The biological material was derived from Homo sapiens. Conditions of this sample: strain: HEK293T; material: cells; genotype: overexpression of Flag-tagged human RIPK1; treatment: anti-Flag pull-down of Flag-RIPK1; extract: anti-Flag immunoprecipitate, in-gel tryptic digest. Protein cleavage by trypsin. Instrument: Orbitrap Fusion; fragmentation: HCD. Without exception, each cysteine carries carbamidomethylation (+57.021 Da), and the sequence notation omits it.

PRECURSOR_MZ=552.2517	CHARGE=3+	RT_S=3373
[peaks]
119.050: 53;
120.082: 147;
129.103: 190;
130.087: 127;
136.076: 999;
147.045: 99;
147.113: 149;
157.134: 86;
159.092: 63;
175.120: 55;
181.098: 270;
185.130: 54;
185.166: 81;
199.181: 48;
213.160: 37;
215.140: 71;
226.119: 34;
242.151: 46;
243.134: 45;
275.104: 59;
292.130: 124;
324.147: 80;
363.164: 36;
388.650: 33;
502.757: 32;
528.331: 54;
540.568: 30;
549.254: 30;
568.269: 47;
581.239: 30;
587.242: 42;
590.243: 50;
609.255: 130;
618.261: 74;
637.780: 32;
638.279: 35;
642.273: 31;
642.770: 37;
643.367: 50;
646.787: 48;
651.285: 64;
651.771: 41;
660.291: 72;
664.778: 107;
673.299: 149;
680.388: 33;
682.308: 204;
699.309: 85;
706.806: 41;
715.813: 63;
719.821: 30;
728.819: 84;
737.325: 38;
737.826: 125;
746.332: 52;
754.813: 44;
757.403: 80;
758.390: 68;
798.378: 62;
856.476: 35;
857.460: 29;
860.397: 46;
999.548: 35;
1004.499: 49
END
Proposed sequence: YQAIFDNTTSLTDK with a calcium ion in place of two protons (+37.947 Da) (unlocalised), probability 0.40; or something else, probability 0.60
Fragment assignments: imm. F = 120.082, y1-H2O = 129.103, y1-NH3 = 130.087, imm. Y = 136.076, y1 = 147.113, int AI-CO = 157.134, int AI = 185.130, int LT = 215.140, b2-NH3 = 275.104, b2 = 292.130, b3 = 363.164, y10-H2O^2+ = 581.239, y10^2+ = 590.243, y11-H2O^2+ = 637.780, y11-NH3^2+ = 638.279, y11^2+ = 646.787, y12-H2O^2+ = 673.299, y12^2+ = 682.308, y13-H2O^2+ = 737.325, y13-NH3^2+ = 737.826, y13^2+ = 746.332